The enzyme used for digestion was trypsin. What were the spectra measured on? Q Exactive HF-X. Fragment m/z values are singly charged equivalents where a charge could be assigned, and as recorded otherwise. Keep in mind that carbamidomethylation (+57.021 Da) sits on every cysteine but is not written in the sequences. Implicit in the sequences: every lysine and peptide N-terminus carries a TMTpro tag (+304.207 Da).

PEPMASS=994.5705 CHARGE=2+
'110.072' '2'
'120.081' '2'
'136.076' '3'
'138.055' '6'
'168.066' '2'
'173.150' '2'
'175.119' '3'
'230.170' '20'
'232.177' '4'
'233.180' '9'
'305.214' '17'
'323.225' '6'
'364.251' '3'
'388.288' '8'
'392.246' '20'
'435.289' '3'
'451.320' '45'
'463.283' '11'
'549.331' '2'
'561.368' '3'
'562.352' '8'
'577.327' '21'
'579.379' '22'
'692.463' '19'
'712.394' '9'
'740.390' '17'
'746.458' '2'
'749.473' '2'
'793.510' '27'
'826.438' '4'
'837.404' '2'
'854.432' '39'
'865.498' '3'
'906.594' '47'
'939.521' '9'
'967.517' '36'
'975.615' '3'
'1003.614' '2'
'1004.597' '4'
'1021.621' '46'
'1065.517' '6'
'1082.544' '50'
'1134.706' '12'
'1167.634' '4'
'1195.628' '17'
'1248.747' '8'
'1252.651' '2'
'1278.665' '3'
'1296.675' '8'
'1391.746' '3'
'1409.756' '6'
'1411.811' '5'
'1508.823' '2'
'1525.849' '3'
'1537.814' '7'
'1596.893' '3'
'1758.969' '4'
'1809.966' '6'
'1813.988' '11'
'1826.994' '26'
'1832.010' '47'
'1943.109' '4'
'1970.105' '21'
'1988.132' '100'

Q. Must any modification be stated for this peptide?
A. Yes, modified as follows: deamidation on N7.

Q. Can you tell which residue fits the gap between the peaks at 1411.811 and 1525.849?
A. The residue mass of asparagine (N) is 114.043, which matches the gap of 114.038.

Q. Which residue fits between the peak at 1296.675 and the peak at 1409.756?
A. The peaks are 113.081 apart, matching leucine or isoleucine (L/I) with residue mass 113.084.

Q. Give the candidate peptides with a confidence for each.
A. SANYNLN(deam)LTLQK [0.99]

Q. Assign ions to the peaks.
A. Y immonium 136.076 | cleaved tag 305.214 | a1 364.251 | b1 392.246 | a2 435.289 | y1 451.320 | b2 463.283 | a3 549.331 | y2-H2O 561.368 | y2-NH3 562.352 | b3 577.327 | y2 579.379 | y3 692.463 | a4 712.394 | b4 740.390 | y4 793.510 | a5 826.438 | b5-NH3 837.404 | b5 854.432 | y5 906.594 | a6 939.521 | b6 967.517 | y6-H2O 1003.614 | y6-NH3 1004.597 | y6 1021.621 | b7-NH3 1065.517 | b7 1082.544 | y7 1134.706 | a8 1167.634 | b8 1195.628 | y8 1248.747 | b9-H2O 1278.665 | b9 1296.675 | b10-H2O 1391.746 | b10 1409.756 | y9 1411.811 | y10-NH3 1508.823 | y10 1525.849 | b11 1537.814 | y11 1596.893 | prec 1988.132

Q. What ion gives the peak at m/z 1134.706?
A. Assignment for m/z 1134.706: y7, i.e. the last 7 residues (LNLTLQK), charge 1+.

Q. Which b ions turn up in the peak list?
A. b1, b2, b3, b4, b5, b6, b7, b8, b9, b10 and b11.